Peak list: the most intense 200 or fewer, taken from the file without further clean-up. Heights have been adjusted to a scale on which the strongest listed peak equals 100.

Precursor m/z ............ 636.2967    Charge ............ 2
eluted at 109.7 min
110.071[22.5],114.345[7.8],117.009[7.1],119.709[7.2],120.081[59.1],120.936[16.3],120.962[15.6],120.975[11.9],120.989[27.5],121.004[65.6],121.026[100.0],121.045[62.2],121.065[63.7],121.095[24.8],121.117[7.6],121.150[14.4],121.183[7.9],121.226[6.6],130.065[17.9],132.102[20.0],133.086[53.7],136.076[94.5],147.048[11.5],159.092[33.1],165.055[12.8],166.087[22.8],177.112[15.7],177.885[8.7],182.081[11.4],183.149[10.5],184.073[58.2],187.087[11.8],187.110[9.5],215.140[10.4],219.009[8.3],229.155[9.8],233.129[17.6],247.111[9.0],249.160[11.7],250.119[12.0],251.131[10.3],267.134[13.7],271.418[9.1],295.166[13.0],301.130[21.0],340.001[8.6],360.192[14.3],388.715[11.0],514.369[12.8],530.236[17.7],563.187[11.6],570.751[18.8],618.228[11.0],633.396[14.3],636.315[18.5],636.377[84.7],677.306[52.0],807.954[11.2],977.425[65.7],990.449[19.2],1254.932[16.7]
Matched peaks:
132.10: y1
295.17: y2
301.13: b2
530.24: b4
677.31: b5
977.43: b7
570.75: b8²⁺
110.07: imm. H
120.08: imm. F
136.08: imm. Y
159.09: imm. W
What it could be:
  HYTQFWNYL (0.99)
Monoisotopic mass: 1270.5771 Da
Precursor error: +1.4 ppm
Share of listed intensity explained: 29%
Bond coverage: 5 of 8
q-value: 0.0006
Observed mass: 1270.579 Da

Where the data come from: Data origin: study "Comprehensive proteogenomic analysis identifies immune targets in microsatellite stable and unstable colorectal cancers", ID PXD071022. The sample was obtained from Homo sapiens. The sample: material: primary tumor tissue (large intestine); clinical group: colorectal adenocarcinoma; extract: HLA class I peptides (W6/32 immunoprecipitation). No protease step here; the peptides were measured undigested. Measurements were performed with Orbitrap Ascend as the instrument.